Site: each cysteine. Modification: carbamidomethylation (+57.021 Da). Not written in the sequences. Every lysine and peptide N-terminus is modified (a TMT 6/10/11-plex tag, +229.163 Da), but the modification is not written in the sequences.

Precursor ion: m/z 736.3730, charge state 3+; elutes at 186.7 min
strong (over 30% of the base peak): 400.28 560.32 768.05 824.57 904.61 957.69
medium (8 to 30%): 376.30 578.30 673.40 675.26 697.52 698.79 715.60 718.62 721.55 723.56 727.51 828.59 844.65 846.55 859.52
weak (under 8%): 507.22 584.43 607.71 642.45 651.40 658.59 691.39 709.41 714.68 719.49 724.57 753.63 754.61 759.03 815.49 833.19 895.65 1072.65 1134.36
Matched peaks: y3 +PQR 400.28, y4 +C 560.32, y5 +L 673.40, y7 +DA 859.52, b4 584.43, b5 +L 697.52, b6 +F 844.65, b7 +L 957.69, b8 +D 1072.65, b10^2 +EM[Oxidation] 675.26, b12^2 +DA 768.05, b13^2 +L 824.57, b14^2 +C 904.61, y6-NH3 727.51, b11-H2O^2 723.56, b12-H2O^2 759.03, b13-H2O^2 815.49, b14-H2O^2 895.65
Best candidate: GPSLLFLDEM[Oxidation]DALCPQR [0.99]
Bond coverage: 9 of 16

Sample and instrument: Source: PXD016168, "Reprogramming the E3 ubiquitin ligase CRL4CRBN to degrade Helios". Organism(s): Homo sapiens. Conditions of this sample: run type: fraction series; strain: Jurkat; material: cells; health: T-cell acute lymphoblastic leukemia cell line; time: 4 hours; tmt channels: vehicle (DMSO) x3, ALV1 1 µM, ALV2 1 µM; fraction: 17. Digestion: trypsin. The instrument was Orbitrap Fusion Lumos, and the fragmentation method was CID. Fragment tolerance: 0.5 m/z.